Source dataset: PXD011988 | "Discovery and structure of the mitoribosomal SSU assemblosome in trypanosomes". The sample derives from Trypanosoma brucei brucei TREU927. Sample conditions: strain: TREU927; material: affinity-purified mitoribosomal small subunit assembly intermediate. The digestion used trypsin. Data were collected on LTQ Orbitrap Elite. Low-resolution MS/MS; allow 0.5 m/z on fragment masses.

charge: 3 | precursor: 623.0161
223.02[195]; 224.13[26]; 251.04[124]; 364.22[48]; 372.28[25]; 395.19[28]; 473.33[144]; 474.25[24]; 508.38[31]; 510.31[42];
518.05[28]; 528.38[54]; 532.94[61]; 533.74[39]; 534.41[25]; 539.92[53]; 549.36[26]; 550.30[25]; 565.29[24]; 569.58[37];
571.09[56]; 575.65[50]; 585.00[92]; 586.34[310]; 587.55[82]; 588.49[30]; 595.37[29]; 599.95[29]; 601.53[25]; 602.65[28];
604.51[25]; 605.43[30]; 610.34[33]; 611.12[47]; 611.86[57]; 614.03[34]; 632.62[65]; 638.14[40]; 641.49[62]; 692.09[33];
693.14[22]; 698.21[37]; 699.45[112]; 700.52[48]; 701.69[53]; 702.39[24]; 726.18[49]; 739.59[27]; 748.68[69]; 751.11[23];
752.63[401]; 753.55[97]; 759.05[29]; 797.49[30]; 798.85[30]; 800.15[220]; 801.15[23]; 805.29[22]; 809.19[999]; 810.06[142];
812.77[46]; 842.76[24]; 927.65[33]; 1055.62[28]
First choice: SYLTQHPIDILITQPK
Posterior probability: 99%
Also possible: none
Modified residues: none
Calculated mass: 1866.0251 Da
Precursor mass error: +0.7 ppm
Share of listed intensity explained: 61%
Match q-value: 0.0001
From protein: Uncharacterized protein (Tb07.27M11.140, Q57WU2)
Protein positions: 100-115
Measured neutral mass: 1866.026 Da
Annotation:
a2: 223.02
b2: 251.04
b3: 364.22
y3: 372.28
y4: 473.33
y4 isotope: 474.25
b9^2+: 528.38
b10^2+: 585.00
y5: 586.34
b11^2+: 641.49
y6: 699.45
y6 isotope: 700.52
y13^2+: 752.63
y14-H2O^2+: 800.15
y14^2+: 809.19
y8: 927.65
b9: 1055.62